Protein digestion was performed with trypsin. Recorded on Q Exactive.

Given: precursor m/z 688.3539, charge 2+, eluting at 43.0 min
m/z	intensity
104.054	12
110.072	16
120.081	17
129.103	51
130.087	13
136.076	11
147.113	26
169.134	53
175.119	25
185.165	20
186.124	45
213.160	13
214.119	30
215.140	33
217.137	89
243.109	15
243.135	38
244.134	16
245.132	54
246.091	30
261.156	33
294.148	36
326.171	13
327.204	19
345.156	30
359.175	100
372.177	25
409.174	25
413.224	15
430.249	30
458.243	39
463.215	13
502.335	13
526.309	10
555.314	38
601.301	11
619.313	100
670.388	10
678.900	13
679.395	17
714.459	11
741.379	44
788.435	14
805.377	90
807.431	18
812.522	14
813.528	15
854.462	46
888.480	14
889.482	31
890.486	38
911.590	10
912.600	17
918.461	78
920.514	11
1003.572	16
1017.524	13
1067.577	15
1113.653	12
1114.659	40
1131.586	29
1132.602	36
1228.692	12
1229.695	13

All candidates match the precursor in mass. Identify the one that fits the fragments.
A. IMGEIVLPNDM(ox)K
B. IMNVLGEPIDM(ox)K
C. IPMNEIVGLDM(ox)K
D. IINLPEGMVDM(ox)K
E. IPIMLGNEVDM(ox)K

Result: B, IMNVLGEPIDM(ox)K. A count of matched b and y ions gives 5 for A, 10 for B, 4 for C, 3 for D and 3 for E.

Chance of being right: 0.99
Fragment assignments: {"b3": 359.18, "y5": 619.31, "y7": 805.38, "a2": 217.14, "y8": 918.46, "b2": 245.13, "y1-H2O": 129.10, "y8-CH4SO": 854.46, "int. NV-CO": 186.12, "y7-CH4SO": 741.38, "b4": 458.24, "y5-CH4SO": 555.31, "y2": 294.15, "a4": 430.25, "int. MN": 246.09, "int. MNV": 345.16, "int. NV": 214.12, "y1": 147.11, "y3": 409.17, "int. VL-CO": 185.17, "int. NVL": 327.20, "y10-CH4SO": 1067.58, "y1-NH3": 130.09, "int. PID": 326.17, "y9": 1017.52, "int. VL": 213.16, "Imm-M": 104.05, "y5-H2O": 601.30}